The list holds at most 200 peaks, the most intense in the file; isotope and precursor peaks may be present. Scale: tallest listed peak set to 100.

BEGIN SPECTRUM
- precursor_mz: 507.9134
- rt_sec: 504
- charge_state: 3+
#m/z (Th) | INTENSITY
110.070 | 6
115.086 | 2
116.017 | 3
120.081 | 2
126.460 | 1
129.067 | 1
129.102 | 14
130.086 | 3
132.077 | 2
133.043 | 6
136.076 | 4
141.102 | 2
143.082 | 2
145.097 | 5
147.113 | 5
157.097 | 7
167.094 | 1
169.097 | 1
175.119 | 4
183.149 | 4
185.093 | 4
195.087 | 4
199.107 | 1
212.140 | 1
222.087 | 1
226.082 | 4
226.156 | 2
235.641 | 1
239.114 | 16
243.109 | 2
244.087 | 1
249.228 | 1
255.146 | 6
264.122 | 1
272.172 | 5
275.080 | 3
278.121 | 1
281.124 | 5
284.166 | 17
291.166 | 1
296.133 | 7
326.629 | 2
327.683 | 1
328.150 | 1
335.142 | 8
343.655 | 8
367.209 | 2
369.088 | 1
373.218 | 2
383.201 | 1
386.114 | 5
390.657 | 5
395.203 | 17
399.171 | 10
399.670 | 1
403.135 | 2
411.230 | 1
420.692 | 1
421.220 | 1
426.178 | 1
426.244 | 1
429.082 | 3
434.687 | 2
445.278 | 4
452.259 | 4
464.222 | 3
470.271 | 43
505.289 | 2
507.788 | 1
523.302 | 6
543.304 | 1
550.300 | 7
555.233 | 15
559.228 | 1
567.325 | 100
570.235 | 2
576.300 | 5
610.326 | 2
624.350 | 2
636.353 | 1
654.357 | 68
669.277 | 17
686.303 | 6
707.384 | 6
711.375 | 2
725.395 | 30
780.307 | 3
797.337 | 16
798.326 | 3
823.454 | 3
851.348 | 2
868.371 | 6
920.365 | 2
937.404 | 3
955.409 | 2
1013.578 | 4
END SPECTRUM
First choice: THGVC[Carbamidomethyl]NQASPPTPR
Confidence: very strong
Competing matches: none in contention
Molecular formula: C62H100N22O21S
Error: +1.9 ppm
Matched intensity: 79%
Backbone bonds with an ion: 12 of 13
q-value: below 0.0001
Protein: Heterokaryon incompatibility domain-containing protein (SMACR_09320, A0A8S8ZLB9)
Position in protein: 163-176
Neutral mass: 1520.718 Da
Residues whose order the peaks leave open: T1-H2
Fragment ions: y1 175.119 | y2 272.172 | y3 373.218 | y4 470.271 | y4++ 235.641 | y5 567.325 | y5++ 284.166 | y6 654.357 | y6++ 327.683 | y7 725.395 | b2 239.114 | b3 296.133 | b4 395.203 | b5 555.233 | b5++ 278.121 | b6 669.277 | b6++ 335.142 | b7 797.337 | b7++ 399.171 | b8 868.371 | b8++ 434.687 | b9 955.409 | y2-NH3 255.146 | y4-H2O 452.259 | y5-NH3 550.300 | y6-H2O 636.353 | y7-H2O 707.384 | b6-NH3++ 326.629 | b7-NH3 780.307 | b7-NH3++ 390.657 | b8-NH3 851.348 | b8-NH3++ 426.178 | b9-H2O 937.404 | a4 367.209 | internal-GV-CO 129.102 | internal-GV 157.097 | internal-HG-CO 167.094 | internal-SP 185.093 | internal-HG 195.087 | internal-PT 199.107 | internal-NQ 243.109 | internal-C[Carbamidomethyl]N 275.080 | immonium H 110.070 | immonium C(cam) 133.043 | b7++ isotope 399.670

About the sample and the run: Derived from Sordaria macrospora. Sample details: strain: R19027 (wild type); genotype: wild type; genome: PRJNA391581; material: mycelium; time: 7 days; medium: BMM liquid medium; method: trypsin digestion, pH 8. Digested with trypsin.